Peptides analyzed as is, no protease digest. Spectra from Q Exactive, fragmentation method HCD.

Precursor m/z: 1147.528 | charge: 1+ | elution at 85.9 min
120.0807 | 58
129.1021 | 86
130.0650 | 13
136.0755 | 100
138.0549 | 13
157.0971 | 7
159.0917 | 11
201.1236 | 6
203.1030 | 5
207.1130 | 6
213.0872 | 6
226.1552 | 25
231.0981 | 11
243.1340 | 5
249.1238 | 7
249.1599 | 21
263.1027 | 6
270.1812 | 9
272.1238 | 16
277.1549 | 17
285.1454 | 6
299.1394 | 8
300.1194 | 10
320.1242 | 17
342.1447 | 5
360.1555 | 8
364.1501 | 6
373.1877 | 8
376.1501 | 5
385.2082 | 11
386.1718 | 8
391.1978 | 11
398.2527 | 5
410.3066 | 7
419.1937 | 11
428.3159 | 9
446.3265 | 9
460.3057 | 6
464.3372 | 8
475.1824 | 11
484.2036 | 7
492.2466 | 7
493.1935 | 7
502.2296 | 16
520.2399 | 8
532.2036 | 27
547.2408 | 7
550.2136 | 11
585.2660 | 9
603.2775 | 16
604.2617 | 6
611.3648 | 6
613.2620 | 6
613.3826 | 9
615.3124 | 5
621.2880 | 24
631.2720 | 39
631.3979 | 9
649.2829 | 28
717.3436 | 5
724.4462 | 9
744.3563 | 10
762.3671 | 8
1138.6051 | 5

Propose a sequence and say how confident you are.
ETFDGVIYGF
Match confidence: 0.99
Alternatives: -

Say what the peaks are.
[(120.0807, "imm(F)"), (136.0755, "imm(Y)"), (203.1030, "a2"), (231.0981, "b2"), (270.1812, "int. GVI"), (272.1238, "int. DGV"), (320.1242, "int. FDG"), (364.1501, "int. TFD"), (385.2082, "int. DGVI"), (386.1718, "y3"), (419.1937, "int. FDGV"), (493.1935, "b4"), (532.2036, "b5-18"), (550.2136, "b5"), (621.2880, "a6"), (631.2720, "b6-18"), (649.2829, "b6"), (744.3563, "b7-18"), (762.3671, "b7")]